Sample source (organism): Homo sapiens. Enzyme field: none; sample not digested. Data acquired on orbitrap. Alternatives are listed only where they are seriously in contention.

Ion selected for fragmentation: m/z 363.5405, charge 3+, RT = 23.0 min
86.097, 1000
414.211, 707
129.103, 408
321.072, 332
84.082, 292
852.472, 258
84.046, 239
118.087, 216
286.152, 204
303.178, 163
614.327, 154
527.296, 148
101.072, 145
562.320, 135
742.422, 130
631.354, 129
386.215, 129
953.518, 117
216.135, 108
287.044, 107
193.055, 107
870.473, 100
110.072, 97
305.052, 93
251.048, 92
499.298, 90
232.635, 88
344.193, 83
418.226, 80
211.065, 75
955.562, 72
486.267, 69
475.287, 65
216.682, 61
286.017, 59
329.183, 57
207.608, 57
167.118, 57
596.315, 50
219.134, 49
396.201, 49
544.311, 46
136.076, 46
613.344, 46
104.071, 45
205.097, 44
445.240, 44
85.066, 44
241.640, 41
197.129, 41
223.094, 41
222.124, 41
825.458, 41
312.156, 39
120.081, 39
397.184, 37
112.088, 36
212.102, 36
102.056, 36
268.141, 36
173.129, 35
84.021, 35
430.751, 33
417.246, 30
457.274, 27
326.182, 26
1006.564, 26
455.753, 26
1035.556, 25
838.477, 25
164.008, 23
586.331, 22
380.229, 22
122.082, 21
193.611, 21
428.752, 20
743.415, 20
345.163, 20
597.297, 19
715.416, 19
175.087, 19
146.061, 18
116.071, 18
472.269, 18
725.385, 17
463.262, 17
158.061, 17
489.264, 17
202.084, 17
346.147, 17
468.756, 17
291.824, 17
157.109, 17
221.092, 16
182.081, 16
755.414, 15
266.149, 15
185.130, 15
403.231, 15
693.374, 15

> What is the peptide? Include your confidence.
REQLSKQTV
Match probability: 99%
Runners-up: none close

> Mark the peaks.
118.087 (y1), 219.134 (y2), 475.287 (y4), 562.320 (y5), 286.152 (b2), 414.211 (b3), 207.608 (b3²⁺), 527.296 (b4), 614.327 (b5), 742.422 (b6), 870.473 (b7), 486.267 (b8²⁺), 329.183 (y3-H2O), 457.274 (y4-H2O), 544.311 (y5-H2O), 268.141 (b2-H2O), 396.201 (b3-H2O), 397.184 (b3-NH3), 596.315 (b5-H2O), 597.297 (b5-NH3), 852.472 (b7-H2O), 953.518 (b8-H2O), 386.215 (a3), 499.298 (a4), 586.331 (a5), 216.135 (internal SK), 326.182 (internal SKQ-H2O), 344.193 (internal SKQ), 445.240 (internal SKQT), 84.046 (imm(E-H2O)), 84.082 (imm(K-NH3)), 86.097 (imm(L/I)), 101.072 (imm(Q)), 102.056 (imm(E)), 112.088 (imm(R-NH3))

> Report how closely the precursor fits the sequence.
A theoretical m/z of 363.5401 puts the error at +1.0 ppm.

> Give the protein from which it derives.
cGMP-dependent protein kinase 2 (PRKG2, Q13237), residues 55 to 63.

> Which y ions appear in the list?
y1, y2, y4 and y5.